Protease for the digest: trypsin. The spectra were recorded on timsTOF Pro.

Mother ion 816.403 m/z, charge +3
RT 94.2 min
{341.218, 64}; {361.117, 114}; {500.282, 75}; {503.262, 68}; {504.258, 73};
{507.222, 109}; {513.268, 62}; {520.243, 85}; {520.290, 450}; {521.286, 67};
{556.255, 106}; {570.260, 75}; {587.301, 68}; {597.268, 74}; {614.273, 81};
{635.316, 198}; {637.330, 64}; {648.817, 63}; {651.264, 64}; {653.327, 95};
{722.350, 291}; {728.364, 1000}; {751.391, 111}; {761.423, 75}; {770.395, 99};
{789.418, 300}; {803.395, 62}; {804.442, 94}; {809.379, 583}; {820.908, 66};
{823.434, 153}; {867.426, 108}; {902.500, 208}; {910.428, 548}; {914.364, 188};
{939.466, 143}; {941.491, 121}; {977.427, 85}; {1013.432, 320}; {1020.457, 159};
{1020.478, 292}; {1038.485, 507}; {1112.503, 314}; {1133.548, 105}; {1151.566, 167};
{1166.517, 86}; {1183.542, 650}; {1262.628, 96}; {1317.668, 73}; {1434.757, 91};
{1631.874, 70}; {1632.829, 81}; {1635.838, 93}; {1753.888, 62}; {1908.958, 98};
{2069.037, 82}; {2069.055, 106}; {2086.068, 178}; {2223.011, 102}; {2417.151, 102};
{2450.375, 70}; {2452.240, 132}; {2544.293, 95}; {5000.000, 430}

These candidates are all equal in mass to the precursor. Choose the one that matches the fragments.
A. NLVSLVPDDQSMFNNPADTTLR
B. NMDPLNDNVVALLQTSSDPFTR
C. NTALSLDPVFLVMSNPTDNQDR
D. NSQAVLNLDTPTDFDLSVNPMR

B fits best.

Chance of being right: 99%
Matched peaks:
* 361.12 = b3
* 503.26 = y4-NH3
* 520.29 = y4
* 635.32 = y5
* 653.33 = int. PLNDNV
* 722.35 = y6
* 809.38 = y7
* 910.43 = y8
* 914.36 = b8
* 1013.43 = b9
* 1020.48 = y9-H2O
* 1038.49 = y9
* 1112.50 = b10
* 1133.55 = y10-H2O
* 1151.57 = y10
* 1166.52 = b11-NH3
* 1183.54 = b11
* 1317.67 = y12-H2O
* 1434.76 = y13
* 2069.06 = y19-H2O